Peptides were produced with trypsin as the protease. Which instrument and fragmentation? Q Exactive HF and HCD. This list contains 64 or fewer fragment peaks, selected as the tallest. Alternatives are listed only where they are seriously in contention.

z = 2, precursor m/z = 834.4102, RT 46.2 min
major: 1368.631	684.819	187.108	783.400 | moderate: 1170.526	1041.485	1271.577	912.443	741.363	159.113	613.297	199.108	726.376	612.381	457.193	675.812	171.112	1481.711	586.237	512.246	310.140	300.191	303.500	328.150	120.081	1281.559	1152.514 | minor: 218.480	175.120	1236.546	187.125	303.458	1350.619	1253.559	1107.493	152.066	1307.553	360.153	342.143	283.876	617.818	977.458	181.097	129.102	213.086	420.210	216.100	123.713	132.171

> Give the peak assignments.
175.120	y1+ +R
512.246	y4+ +SYS
613.297	y5+ +T
726.376	y6+ +L
783.400	y7+ +G
912.443	y8+ +E
1041.485	y9+ +E
1170.526	y10+ +E
1271.577	y11+ +T
1368.631	y12+ +P
684.819	y12++
1481.711	y13+ +L
741.363	y13++
187.108	b2+ +SV
300.191	b3+ +L
1152.514	y10-H2O+
1253.559	y11-H2O+
1350.619	y12-H2O+
675.812	y12-H2O++
159.113	a2+
171.112	int GL
181.097	int PT-H2O
199.108	int PT
310.140	int PTE-H2O
328.150	int PTE
457.193	int PTEE
586.237	int PTEEE

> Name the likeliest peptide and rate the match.
SVLPTEEEGLTSYSR
Confidence in the match: 0.99